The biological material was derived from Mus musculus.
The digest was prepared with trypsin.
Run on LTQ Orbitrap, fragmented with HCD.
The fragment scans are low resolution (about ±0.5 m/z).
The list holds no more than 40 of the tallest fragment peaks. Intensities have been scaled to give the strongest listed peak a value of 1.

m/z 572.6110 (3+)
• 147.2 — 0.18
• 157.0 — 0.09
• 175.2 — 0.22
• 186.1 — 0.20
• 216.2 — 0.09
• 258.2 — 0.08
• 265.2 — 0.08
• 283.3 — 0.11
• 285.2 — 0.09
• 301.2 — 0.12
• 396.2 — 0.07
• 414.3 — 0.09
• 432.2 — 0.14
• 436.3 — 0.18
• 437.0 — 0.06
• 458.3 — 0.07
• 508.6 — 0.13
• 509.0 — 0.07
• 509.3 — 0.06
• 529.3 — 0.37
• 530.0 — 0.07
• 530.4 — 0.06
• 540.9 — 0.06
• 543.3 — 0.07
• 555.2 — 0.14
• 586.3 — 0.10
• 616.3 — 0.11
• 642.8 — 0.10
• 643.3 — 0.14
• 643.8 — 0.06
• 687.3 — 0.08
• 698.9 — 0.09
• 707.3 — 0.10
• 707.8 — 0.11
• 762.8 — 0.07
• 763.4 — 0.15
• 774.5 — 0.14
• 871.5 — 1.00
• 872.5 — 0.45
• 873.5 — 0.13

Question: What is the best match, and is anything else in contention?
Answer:
#1 SSQELDGKPSASPQER: 99%

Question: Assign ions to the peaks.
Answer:
147.2  a2
157.0  b2-H2O or y1-H2O
175.2  y1 or b2
265.2  y4(2+)
285.2  b3-H2O
432.2  y3 or b4
436.3  y8(2+)
529.3  y4
586.3  y11(2+)
616.3  y5
642.8  b13(2+) or y12(2+)
687.3  y6
707.8  y13(2+)
774.5  y7
871.5  y8
872.5  y8+i

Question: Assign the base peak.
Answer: That peak, m/z 871.5, is y8: the last 8 residues (PSASPQER), charge 1+.